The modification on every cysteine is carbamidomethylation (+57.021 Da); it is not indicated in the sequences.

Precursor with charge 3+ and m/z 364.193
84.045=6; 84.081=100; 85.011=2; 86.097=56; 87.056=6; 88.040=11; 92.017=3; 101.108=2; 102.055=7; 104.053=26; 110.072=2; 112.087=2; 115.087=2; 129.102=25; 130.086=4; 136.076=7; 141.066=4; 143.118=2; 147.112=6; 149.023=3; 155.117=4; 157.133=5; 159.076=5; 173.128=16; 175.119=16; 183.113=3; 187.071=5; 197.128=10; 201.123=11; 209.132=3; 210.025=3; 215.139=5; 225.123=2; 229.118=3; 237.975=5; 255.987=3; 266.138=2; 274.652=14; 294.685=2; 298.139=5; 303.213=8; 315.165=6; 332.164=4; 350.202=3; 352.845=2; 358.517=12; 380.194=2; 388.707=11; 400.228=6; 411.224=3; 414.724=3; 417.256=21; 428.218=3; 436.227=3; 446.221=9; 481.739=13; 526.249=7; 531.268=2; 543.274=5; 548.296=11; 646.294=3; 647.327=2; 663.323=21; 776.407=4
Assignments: y1 +R (175.119) | y2 +K (303.213) | y3 +N (417.256) | y3(2+) (209.132) | y4 +M (548.296) | y4(2+) (274.652) | y5 +D (663.323) | y5(2+) (332.164) | y6 +I (776.407) | y6(2+) (388.707) | y7(2+) +D (446.221) | y8(2+) +A (481.739) | b3 +KAD (315.165) | b5 +ID (543.274) | y3-NH3 (400.228) | y4-NH3 (531.268) | y4-NH3(2+) (266.138) | y5-NH3 (646.294) | y6-NH3(2+) (380.194) | b2-NH3 (183.113) | b3-NH3 (298.139) | b4-NH3 (411.224) | b5-NH3 (526.249) | a1 (101.108) | parent-NH3(3+) (358.517) | int. AD-CO (159.076) | int. AD (187.071) | int. DI-CO (201.123) | int. DI (229.118) | immonium K-NH3 (84.081) | immonium L/I (86.097) | immonium N (87.056) | immonium D (88.040) | immonium M (104.053) | immonium R-NH3 (112.087)
Best match: KADIDMNKR
Conf.: 99%
Modified residues: none | Molecular formula: C44H79N15O15S | Monoisotopic mass: 1089.5601 Da | Intensity explained: 75% | Bond coverage: 8 of 8

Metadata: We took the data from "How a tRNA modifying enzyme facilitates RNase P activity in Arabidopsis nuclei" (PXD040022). The biological source of the sample is Nicotiana benthamiana. Transient expression in N. benthamiana leaves; anti-HA and/or anti-FLAG immunoprecipitation; eluted proteins trypsin digested; nanoLC-ESI-MS/MS on Q Exactive Plus. Recorded for this sample: material: leaves; extract: immunoprecipitation. The peptides result from digestion with trypsin.